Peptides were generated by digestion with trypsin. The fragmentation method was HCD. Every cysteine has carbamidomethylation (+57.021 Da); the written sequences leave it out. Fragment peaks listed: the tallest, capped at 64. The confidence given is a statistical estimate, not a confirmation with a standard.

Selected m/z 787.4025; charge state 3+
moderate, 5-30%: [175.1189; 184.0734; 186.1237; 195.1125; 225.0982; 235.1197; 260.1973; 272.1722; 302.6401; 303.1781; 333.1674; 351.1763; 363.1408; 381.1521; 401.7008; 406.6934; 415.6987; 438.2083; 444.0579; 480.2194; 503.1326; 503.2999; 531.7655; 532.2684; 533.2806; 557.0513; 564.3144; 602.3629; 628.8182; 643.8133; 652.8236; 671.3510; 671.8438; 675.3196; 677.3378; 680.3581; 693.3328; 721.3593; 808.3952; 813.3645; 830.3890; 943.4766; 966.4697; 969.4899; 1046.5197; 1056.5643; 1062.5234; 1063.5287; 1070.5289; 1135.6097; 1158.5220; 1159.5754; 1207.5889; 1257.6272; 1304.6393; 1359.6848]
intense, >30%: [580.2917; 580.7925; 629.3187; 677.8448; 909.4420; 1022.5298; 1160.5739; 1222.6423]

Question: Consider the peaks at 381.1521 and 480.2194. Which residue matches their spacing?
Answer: Peak-to-peak difference 99.0673; matches valine (V), residue mass 99.0684.

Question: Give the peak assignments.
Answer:
y2+: 260.20
internal NHV: 351.18
b3-H2O+: 363.14
b3+: 381.15
b7-H2O++: 406.69
b7++: 415.70
b4+: 480.22
y4+: 503.30
y5+: 602.36
y11-H2O++: 643.81
y11++: 652.82
b6-H2O+: 675.32
b6+: 693.33
b7-NH3+: 813.36
b7+: 830.39
b8+: 943.48
b9+: 1056.56
y9+: 1070.53
b10-H2O+: 1135.61
y10+: 1207.59
y11+: 1304.64

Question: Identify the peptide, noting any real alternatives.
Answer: ENHVNVHIIPHTHDDVGWLK
Reliability: 99%
Alternatives: none